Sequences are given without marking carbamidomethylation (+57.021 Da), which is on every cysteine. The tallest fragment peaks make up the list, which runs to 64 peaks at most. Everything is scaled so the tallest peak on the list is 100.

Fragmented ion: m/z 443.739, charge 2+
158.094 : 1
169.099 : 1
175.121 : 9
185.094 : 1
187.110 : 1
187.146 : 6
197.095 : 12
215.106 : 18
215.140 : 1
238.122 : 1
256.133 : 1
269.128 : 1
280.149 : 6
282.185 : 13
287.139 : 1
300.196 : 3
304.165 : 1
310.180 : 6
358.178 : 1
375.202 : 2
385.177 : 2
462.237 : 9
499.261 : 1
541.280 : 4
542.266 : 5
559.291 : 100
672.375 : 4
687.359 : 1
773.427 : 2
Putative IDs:
  (+42.01)-ATLPSAER, probability 99%
Modified residues: acetylation on the N-terminus
Chemical formula: C37H63N11O14
Calculated monoisotopic mass: 885.4556 Da
Share of listed intensity explained: 92%
Cleavages seen: 7 of 7
Protein: Dedicator of cytokinesis protein 8 (DOCK8, Q8NF50)
Location: 2-9
Order taken from the database: none
Matched peaks: 158.094 y1-NH3 | 175.121 y1 | 185.094 PS internal | 187.110 a2 | 187.146 TL-CO internal | 197.095 b2-H2O | 215.106 b2 | 215.140 TL internal | 238.122 PSA-H2O internal | 256.133 PSA internal | 280.149 y5(2+) | 287.139 y2-NH3 | 300.196 a3 | 304.165 y2 | 310.180 b3-H2O | 358.178 y3-NH3 | 375.202 y3 | 385.177 PSAE internal | 462.237 y4 | 541.280 y5-H2O | 542.266 y5-NH3 | 559.291 y5 | 672.375 y6 | 773.427 y7

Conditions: Material from Homo sapiens was analysed. Digestion: trypsin. Fragmentation by HCD.